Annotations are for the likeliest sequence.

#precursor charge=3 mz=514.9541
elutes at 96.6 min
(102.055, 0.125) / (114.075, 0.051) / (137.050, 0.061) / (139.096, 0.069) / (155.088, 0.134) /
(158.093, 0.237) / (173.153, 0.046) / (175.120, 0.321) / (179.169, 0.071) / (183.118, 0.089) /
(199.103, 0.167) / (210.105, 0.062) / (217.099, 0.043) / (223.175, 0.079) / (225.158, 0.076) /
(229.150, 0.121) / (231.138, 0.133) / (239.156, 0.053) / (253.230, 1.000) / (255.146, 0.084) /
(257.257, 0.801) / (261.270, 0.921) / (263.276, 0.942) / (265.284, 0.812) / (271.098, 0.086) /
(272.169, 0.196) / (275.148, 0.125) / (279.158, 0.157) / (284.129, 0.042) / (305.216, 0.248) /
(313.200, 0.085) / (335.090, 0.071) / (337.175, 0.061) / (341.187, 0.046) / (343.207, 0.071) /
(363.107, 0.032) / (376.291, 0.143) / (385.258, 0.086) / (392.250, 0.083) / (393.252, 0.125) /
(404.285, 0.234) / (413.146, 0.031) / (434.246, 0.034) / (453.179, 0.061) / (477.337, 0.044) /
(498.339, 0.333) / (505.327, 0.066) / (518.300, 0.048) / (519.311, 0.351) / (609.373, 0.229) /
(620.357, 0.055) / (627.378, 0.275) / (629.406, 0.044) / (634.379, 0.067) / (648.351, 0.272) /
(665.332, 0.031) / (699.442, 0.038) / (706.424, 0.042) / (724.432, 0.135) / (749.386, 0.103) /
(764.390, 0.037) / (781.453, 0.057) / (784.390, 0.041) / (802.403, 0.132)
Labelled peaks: 175.120 [y1 +R], 272.169 [y2 +P], 385.258 [y3 +L], 498.339 [y4 +L], 627.378 [y5 +E], 724.432 [y6 +P], 781.453 [y7 +G], 404.285 [b1 +(tmtpro)-V], 519.311 [b2 +D], 648.351 [b3 +E], 158.093 [y1-NH3], 255.146 [y2-NH3], 609.373 [y5-H2O], 706.424 [y6-H2O], 802.403 [b5-NH3], 376.291 [a1], 620.357 [a3], 102.055 [E immonium], 305.216 [intact tag]
Best candidate: (tmtpro)-VDENGPELLPR
How sure: confident, 99%
Competing matches: n/a
Modifications: a TMTpro tag on the N-terminus | Precursor error: +2.0 ppm | Order not fixed by the main ion series: none

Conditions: The sample originates from Cricetulus griseus. Sample details: run type: fraction series; strain: CHO-K1 GS; material: cells; extract: tryptic peptides, high pH reversed-phase fraction; fraction: fraction 1. The proteins were cleaved with trypsin. The mass spectrometer used for acquisition was timsTOF Pro.